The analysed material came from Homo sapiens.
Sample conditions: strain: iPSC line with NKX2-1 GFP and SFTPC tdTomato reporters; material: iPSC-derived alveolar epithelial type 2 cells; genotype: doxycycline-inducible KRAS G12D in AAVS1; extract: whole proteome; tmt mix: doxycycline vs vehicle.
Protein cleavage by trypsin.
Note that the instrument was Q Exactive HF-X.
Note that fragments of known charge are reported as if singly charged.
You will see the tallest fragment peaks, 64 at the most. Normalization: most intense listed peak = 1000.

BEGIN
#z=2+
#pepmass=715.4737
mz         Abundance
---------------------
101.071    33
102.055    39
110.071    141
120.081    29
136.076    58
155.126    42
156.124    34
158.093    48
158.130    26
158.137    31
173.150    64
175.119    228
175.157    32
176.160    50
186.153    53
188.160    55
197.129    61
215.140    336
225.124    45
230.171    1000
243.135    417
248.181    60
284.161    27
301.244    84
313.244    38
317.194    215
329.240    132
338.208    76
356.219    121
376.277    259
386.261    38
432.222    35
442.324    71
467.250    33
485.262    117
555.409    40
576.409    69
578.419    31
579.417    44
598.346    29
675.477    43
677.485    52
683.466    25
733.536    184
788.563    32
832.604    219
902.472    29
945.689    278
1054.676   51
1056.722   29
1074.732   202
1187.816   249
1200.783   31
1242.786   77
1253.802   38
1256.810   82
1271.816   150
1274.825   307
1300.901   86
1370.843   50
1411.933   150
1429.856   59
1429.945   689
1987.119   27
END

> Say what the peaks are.
y1 +K(+229.16) = 376.28 | y2 +K(+229.16) = 733.54 | y3 +V = 832.60 | y4 +I = 945.69 | y5 +E = 1074.73 | y6 +L = 1187.82 | y7 +L = 1300.90 | b2 +EL = 243.14 | b3 +L = 356.22 | b4 +E = 485.26 | b5 +I = 598.35 | b7 +VK(+229.16) = 1054.68 | y5-H2O = 1056.72 | b2-H2O = 225.12 | b3-H2O = 338.21 | b4-H2O = 467.25 | a1 = 102.06 | a2 = 215.14 | p = 1429.95 | intact tag = 230.17

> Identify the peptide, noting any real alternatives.
* ELLEIVK(+229.16)K(+229.16) (prob. 0.99)